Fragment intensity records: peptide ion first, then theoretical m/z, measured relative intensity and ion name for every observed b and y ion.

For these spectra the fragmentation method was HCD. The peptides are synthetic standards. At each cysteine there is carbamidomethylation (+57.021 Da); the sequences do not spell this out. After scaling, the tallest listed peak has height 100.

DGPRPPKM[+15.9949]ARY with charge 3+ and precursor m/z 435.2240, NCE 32
173.056	28	b2
182.081	35	y1
213.608	13	b4++
262.135	57	b5++
278.631	7	y4++
338.182	9	y2
409.219	66	y3
426.210	53	b4
439.731	27	y7++
517.782	17	y8++
523.262	12	b5
556.255	90	y4
566.308	100	y9++
594.819	29	y10++
684.350	14	y5
748.410	11	b7
781.403	12	y6
878.455	6	y7

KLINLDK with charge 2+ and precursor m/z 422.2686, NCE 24
147.113	25	y1
242.186	7	b2
262.140	12	y2
301.679	1	y5++
355.270	6	b3
358.221	1	y6++
375.224	7	y3
469.313	3	b4
489.267	21	y4
582.397	5	b5
602.351	82	y5
697.424	27	b6
715.435	100	y6

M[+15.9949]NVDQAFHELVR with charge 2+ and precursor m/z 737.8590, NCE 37
175.119	44	y1
262.086	88	b2
274.187	15	y2
361.154	43	b3
387.271	39	y3
400.724	4	y6++
436.243	3	y7++
476.181	12	b4
500.272	4	y8++
516.314	40	y4
557.786	8	y9++
604.240	2	b5
607.320	7	y10++
653.373	66	y5
664.341	4	y11++
675.277	3	b6
800.441	68	y6
822.345	1	b7
871.478	69	y7
959.404	1	b8
999.537	62	y8
1088.447	2	b9
1114.564	100	y9
1201.531	1	b10
1213.632	28	y10
1327.675	7	y11

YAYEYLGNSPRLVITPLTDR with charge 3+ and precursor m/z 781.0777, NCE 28
175.119	9	y1
235.108	30	b2
398.171	11	b3
527.214	12	b4
601.330	5	y5
640.888	13	y11++
684.404	11	y12++
741.425	8	y13++
769.936	95	y14++
815.462	7	y7
826.478	59	y15++
908.010	100	y16++
972.531	80	y17++
1054.063	69	y18++
1089.581	25	y19++

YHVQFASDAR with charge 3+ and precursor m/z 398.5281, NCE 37
175.119	20	y1
224.611	1	y4++
246.156	100	y2
264.632	1	b4++
301.130	67	b2
361.183	9	y3
400.198	36	b3
448.215	24	y4
519.252	9	y5
528.257	13	b4
666.321	1	y6
675.325	2	b5

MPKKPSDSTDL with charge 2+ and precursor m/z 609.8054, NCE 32
132.102	26	y1
229.101	15	b2
247.129	66	y2
348.177	8	y3
357.195	23	b3
392.705	3	b7++
435.209	5	y4
436.221	5	b8++
485.290	25	b4
486.745	19	b9++
495.759	20	y9++
582.343	4	b5
669.375	4	b6
734.320	53	y7
784.402	18	b7
862.415	39	y8
871.434	15	b8
972.482	30	b9
990.510	45	y9
1087.563	100	y10

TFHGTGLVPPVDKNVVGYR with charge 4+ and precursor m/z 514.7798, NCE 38
175.119	44	y1
338.182	10	y2
386.182	20	b3
395.204	56	y3
415.231	13	y11+++
443.204	5	b4
475.756	14	y8++
494.272	62	y4
525.291	12	y9++
544.251	7	b5
573.817	84	y10++
593.341	24	y5
601.273	37	b6
622.343	100	y11++
707.383	36	y6
714.357	78	b7
813.425	19	b8
835.478	23	y7
950.505	44	y8
1049.574	20	y9
1146.627	24	y10

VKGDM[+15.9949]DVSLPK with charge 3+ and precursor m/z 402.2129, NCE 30
147.113	12	y1
200.613	2	b4++
228.171	5	b2
244.166	100	y2
274.131	2	b5++
331.644	8	b6++
357.250	6	y3
400.219	6	b4
444.282	36	y4
543.350	5	y5
547.254	4	b5
553.282	3	y10++
658.377	3	y6
662.281	28	b6
761.350	1	b7
848.382	1	b8

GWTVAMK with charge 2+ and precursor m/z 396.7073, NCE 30
147.113	44	y1
244.108	47	b2
278.153	39	y2
345.156	3	b3
349.190	58	y3
448.259	25	y4
549.307	100	y5

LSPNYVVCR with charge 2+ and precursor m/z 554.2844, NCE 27
175.119	1	y1
201.123	5	b2
267.147	1	y4++
335.150	2	y2
348.679	1	y5++
405.700	1	y6++
412.219	1	b4
434.218	8	y3
454.226	100	y7++
497.742	7	y8++
533.286	9	y4
575.282	1	b5
674.351	1	b6
696.350	11	y5
810.393	8	y6
907.445	14	y7
994.477	1	y8

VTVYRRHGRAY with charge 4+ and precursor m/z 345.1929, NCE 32
182.081	6	y1
201.123	7	b2
253.118	2	y2
302.154	4	y5++
360.193	3	y8+++
380.204	6	y6++
393.216	19	y9+++
426.899	100	y10+++
466.241	10	y4
539.786	5	y8++
589.320	2	y9++
603.300	17	y5